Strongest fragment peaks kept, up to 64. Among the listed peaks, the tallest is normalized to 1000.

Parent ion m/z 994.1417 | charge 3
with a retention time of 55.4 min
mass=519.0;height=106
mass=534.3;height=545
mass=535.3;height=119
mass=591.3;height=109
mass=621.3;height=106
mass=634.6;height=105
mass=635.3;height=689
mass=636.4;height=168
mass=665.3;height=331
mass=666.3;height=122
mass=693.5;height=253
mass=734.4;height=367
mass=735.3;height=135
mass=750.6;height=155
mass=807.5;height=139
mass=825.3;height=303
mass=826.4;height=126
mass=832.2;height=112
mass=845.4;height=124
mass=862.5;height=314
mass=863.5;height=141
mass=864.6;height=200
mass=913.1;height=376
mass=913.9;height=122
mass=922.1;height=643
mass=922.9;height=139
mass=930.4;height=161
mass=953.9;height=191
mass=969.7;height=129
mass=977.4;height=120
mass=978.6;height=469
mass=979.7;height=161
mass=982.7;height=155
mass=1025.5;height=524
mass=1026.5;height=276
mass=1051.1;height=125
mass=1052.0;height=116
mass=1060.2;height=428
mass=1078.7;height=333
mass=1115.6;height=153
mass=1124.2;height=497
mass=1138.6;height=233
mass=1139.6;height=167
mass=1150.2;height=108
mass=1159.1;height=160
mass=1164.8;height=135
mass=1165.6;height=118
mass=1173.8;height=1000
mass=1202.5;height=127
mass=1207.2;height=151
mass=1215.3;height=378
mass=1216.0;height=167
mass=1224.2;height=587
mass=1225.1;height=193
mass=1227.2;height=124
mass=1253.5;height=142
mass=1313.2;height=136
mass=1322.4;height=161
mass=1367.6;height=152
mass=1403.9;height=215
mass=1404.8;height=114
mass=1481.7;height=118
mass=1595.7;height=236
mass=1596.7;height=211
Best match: RQATAHC(+57.02)PNSYVNNNDIYQVTPVYR
Match confidence: 0.99
Calculated monoisotopic mass: 2979.4046 Da | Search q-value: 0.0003 | Observed mass: 2979.403 Da
Fragment assignments:
* 519.0 = b9²⁺
* 534.3 = y4
* 535.3 = y4 isotope
* 635.3 = y5
* 636.4 = y5 isotope
* 665.3 = b6
* 666.3 = b6 isotope
* 693.5 = b12²⁺
* 734.4 = y6
* 735.3 = y6 isotope
* 750.6 = b13²⁺
* 807.5 = b14²⁺
* 825.3 = b7
* 826.4 = b7 isotope
* 845.4 = y7-NH3
* 862.5 = y7
* 863.5 = y7 isotope
* 864.6 = b15²⁺
* 922.1 = b16²⁺
* 978.6 = b17²⁺
* 1025.5 = y8
* 1026.5 = y8 isotope
* 1051.1 = b18-H2O²⁺
* 1060.2 = b18²⁺
* 1078.7 = y18²⁺
* 1124.2 = b19²⁺
* 1138.6 = y9
* 1139.6 = y9 isotope
* 1173.8 = b20²⁺
* 1224.2 = b21²⁺
* 1227.2 = y20²⁺
* 1253.5 = y10 or y21-H2O²⁺
* 1313.2 = y22²⁺ or b23-H2O²⁺
* 1322.4 = b23²⁺
* 1367.6 = y11
* 1403.9 = b24²⁺ or y24-H2O²⁺
* 1481.7 = y12
* 1595.7 = y13
* 1596.7 = y13 isotope

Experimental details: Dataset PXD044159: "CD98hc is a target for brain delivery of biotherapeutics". Biological source: Homo sapiens. The digesting enzyme was trypsin. Instrument and fragmentation method: Orbitrap Fusion, CID. Fragments were measured at unit resolution, so match them within 0.5 m/z.